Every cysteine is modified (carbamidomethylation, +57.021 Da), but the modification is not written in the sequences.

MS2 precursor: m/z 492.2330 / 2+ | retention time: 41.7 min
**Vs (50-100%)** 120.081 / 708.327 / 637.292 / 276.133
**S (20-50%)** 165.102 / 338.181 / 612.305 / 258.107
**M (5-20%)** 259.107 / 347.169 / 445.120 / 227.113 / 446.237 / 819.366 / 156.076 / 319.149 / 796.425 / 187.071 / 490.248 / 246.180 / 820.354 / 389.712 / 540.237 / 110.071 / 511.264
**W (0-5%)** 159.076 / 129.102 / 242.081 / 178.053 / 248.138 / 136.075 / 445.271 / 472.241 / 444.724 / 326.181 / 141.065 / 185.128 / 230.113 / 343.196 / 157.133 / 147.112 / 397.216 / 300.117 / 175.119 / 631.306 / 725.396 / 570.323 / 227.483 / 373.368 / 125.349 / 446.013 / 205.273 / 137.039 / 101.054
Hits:
1. FQAPSDYR, probability 98%
Formula: C44H62N12O14; Theoretical neutral mass: 982.4508 Da; Mass error: +0.6 ppm; From protein: Galectin-3-binding protein (LGALS3BP, Q08380); Species: Homo sapiens; Termini: one end was not made by the enzyme
Peak assignments: 175.119 = y(1), 338.181 = y(2), 540.237 = y(4), 637.292 = y(5), 319.149 = y(5)++, 708.327 = y(6), 276.133 = b(2), 347.169 = b(3), 819.366 = y(7)-NH3, 259.107 = b(2)-NH3, 248.138 = a(2), 300.117 = internal-PSD, 120.081 = imm F, 136.075 = imm Y

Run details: Material from Homo sapiens was analysed. Sample details: material: tracheal aspirate; clinical group: intubated premature infant with lung injury. enzyme=trypsin. Instrument: Q Exactive (fragmentation by HCD).